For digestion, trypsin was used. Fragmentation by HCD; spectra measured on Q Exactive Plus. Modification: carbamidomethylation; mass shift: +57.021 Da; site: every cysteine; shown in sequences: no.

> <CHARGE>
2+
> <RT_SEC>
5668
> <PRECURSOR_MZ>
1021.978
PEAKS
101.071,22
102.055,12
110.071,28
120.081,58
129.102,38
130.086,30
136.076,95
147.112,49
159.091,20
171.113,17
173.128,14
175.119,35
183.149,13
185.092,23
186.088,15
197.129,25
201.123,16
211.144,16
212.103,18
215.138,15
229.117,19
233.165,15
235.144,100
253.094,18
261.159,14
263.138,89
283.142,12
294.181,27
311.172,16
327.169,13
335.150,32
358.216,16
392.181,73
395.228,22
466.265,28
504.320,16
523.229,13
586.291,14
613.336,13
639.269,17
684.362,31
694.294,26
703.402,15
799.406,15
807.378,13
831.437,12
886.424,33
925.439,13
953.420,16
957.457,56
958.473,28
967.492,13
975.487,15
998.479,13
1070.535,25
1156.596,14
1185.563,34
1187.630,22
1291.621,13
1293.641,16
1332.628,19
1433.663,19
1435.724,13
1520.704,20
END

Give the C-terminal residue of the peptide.
Lysine, written K.

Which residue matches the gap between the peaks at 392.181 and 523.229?
The match is methionine (M): gap 131.048, residue mass 131.040.

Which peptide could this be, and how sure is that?
YVEMSTFDIASDAFATFK
Estimated confidence: high
Also possible: n/a

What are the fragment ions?
- y1, 147.112
- y2, 294.181
- y3, 395.228
- y4, 466.265
- y5, 613.336
- y6, 684.362
- y7, 799.406
- y8, 886.424
- y9, 957.457
- y10, 1070.535
- y11, 1185.563
- y12, 1332.628
- y14, 1520.704
- b2, 263.138
- b3, 392.181
- b4, 523.229
- y1-H2O, 129.102
- y1-NH3, 130.086
- a2, 235.144
- int(VE-CO), 201.123
- int(VE), 229.117
- immonium E, 102.055
- immonium F, 120.081
- immonium Y, 136.076

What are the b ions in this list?
b2, b3 and b4.

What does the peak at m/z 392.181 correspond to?
m/z 392.181, ion b3, the first 3 residues (YVE), charge 1+.

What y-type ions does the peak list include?
y1, y2, y3, y4, y5, y6, y7, y8, y9, y10, y11, y12 and y14.

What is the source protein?
Calcium-binding protein 39 (CAB39, Q9Y376), residues 172 to 189.